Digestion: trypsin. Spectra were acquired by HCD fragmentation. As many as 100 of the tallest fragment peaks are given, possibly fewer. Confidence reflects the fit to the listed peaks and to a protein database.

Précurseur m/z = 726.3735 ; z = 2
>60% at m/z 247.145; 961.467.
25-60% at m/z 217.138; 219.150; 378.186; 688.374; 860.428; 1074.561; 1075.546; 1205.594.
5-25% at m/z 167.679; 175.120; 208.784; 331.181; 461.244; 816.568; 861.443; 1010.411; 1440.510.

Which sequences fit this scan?
VFMITGDNINTAR, 99%

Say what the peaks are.
175.120  y1
219.150  a2
247.145  b2
378.186  b3
461.244  y4
688.374  y6
860.428  y8
961.467  y9
1074.561  y10
1205.594  y11

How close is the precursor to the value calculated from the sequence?
We calculate m/z 726.3692, so the error is +5.9 ppm.

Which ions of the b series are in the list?
b2 and b3.